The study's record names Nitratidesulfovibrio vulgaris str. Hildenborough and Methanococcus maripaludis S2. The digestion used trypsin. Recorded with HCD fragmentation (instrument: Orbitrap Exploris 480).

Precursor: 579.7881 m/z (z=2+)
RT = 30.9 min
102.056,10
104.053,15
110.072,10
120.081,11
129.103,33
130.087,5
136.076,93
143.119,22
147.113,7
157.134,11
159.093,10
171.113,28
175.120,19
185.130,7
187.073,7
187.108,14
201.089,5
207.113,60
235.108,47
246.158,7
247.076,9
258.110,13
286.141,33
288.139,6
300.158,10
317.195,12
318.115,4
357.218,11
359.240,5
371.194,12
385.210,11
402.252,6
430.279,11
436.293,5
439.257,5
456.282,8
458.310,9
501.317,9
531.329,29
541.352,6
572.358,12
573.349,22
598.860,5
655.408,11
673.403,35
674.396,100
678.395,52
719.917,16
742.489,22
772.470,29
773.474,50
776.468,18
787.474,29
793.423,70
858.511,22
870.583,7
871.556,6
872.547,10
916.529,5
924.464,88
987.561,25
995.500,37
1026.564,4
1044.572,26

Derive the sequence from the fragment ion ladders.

The precursor ion (m/z 579.7881, charge 2+) has a neutral mass of 1157.562 Da.

Start at 19.018 (water plus a proton) and follow the y series from the C-terminus:
y1 175.120: +156.102 = R
y2 246.158: +71.038 = A
y3 317.195: +71.037 = A
y4 430.279: +113.084 = L/I
y5 531.329: +101.050 = T
y6 678.395: +147.066 = F
y7 793.423: +115.028 = D
y8 924.464: +131.041 = M
y9 995.500: +71.036 = A
What is left from the last y ion to MH+: 163.07 = Y

The peptide matched here is YAMDFTLAAR; its mass is calculated as 1157.554 Da. Caveat: nothing in these steps tells L from I.

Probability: 99%
Peaks accounted for: 104.05 [imm(M)]; 120.08 [imm(F)]; 136.08 [imm(Y)]; 157.13 [int(LA-28)]; 175.12 [y1]; 185.13 [int(LA)]; 207.11 [a2]; 235.11 [b2]; 246.16 [y2]; 247.08 [int(MD)]; 317.20 [y3]; 318.12 [int(AMD)]; 357.22 [int(TLAA)]; 430.28 [y4]; 531.33 [y5]; 678.40 [y6]; 793.42 [y7]; 924.46 [y8]; 995.50 [y9]
Probable second peptide in the scan: LGEALTDVLAR (2+), giving 171.11 [b2]; 300.16 [b3]; 359.24 [y3]; 371.19 [b4]; 458.31 [y4]; 787.47 [y7]; 858.51 [y8]; 1044.57 [y10]